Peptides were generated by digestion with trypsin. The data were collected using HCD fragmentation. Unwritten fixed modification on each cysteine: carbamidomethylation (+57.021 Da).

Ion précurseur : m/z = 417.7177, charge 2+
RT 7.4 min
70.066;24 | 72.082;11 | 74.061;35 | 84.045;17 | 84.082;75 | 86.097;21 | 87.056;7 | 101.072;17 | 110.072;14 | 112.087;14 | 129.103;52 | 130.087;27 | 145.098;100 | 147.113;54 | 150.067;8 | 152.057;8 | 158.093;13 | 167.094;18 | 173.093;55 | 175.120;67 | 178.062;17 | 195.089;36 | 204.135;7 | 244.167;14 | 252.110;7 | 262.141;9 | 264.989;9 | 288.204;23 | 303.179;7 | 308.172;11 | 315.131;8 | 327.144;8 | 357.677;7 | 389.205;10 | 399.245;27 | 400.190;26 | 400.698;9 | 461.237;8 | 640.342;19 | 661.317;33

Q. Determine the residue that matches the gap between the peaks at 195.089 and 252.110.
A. The spacing comes out at 57.021. That corresponds to glycine (G), residue mass 57.021.

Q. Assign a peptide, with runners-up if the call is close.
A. {"GHGLHADK": "high, 90%"}

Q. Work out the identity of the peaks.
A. 84.082 -> immonium K-NH3 | 147.113 -> y1 | 129.103 -> y1-H2O | 195.089 -> b2 | 130.087 -> y1-NH3 | 86.097 -> immonium L/I | 640.342 -> y6 | 167.094 -> a2 | 110.072 -> immonium H | 308.172 -> int(HGL) | 389.205 -> y7++ | 262.141 -> y2 | 252.110 -> b3

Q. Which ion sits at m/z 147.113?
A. It is y1 at m/z 147.113: the last residue (K), charge 1+.

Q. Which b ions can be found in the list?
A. b2 and b3.

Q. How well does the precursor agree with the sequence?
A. A theoretical m/z of 417.7145 puts the error at +7.7 ppm.